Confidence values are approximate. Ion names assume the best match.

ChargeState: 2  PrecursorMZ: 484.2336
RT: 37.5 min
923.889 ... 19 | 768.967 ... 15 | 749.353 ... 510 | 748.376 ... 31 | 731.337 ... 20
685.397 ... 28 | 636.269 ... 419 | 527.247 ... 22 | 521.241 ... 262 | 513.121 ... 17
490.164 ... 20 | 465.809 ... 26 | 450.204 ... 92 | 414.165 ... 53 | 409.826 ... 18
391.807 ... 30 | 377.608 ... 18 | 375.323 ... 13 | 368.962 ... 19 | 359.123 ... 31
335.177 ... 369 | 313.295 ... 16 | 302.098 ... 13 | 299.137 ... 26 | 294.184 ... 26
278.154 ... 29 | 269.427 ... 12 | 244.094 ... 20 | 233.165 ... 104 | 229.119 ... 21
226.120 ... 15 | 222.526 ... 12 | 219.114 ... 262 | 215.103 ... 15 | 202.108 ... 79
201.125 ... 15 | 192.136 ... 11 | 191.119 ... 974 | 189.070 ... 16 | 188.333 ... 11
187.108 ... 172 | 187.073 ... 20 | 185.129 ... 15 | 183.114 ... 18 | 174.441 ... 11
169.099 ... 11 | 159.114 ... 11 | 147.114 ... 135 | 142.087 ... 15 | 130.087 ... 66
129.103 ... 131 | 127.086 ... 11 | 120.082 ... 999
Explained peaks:
- y1, 147.114
- y2, 278.154
- y3, 335.177
- y4, 450.204
- y5, 521.241
- y6, 636.269
- y7, 749.353
- b2, 219.114
- y1-H2O, 129.103
- y1-NH3, 130.087
- y7-H2O, 731.337
- a2, 191.119
- int DA, 187.073
- int GM, 189.070
- int ID-CO, 201.125
- int ID, 229.119
- int AN(deam)G, 244.094
- int DAN(deam), 302.098
- int DAN(deam)G, 359.123
- F immonium, 120.082
Best match: AFIDAN(deam)GMK
How sure: 99%
Theoretical neutral mass: 966.4481 Da; Error: +4.7 ppm; Matched intensity: 83%; Backbone bonds with an ion: 7 of 8; Source protein: Cytosolic carboxypeptidase 1 (AGTPBP1, Q9UPW5); Species: Homo sapiens

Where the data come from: The sample was sourced from Homo sapiens. Peptides were generated by digestion with trypsin. MS2 fragmentation method: HCD.